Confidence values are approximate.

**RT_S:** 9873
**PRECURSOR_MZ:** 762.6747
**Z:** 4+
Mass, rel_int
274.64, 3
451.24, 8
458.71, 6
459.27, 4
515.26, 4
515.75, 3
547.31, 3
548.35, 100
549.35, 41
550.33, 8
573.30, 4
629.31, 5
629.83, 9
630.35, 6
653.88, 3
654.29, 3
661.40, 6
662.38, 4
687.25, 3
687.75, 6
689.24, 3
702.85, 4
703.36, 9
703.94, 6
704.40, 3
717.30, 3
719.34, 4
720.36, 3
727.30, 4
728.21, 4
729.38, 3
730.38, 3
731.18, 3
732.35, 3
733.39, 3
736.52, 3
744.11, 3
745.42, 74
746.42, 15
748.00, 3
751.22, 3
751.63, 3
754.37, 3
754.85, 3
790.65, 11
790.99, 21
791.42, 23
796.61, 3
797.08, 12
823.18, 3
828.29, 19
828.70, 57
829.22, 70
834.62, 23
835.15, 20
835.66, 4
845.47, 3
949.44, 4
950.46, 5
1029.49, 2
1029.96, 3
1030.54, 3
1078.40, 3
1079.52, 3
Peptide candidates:
* (+304.21)-NLEALALDLM(+15.99)EPEQAVDLTLPK(+304.21) [90%]
PTMs: a TMTpro tag on the N-terminus, oxidation on M10 and a TMTpro tag on K22
Elemental formula: C123[13C]14H229N27[15N]4O43S
Calculated monoisotopic mass: 3046.6757 Da
Precursor mass error: -2.0 ppm
Matched intensity: 35%
Bonds covered: 3 of 21
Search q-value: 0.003
Source protein: X-ray repair cross-complementing protein 6 (XRCC6, P12956)
Fragment matches: y1 = 451.24, y2 = 548.35, y2 isotope = 549.35, y4-NH3 = 745.42, y4-NH3 isotope = 746.42, b5 = 845.47

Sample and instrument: Source organism: Homo sapiens. The sample: strain: Ramos; material: cells; extract: streptavidin enrichment of probe-labelled proteins (protein-directed ABPP); method: TMT multiplex, MS3, Orbitrap; multiplexed conditions: DMSO or competitors FWG-1A, FWG-1B, FWG-2A, FWG-2B (50 µM, 3 h) followed by alkyne probes FWG-3A, FWG-3B, FWG-4A, FWG-4B (10 µM, 1 h); fraction: 07. Proteins were cut into peptides with trypsin. Fragmented by CID. The fragment scans are low resolution (about ±0.5 m/z).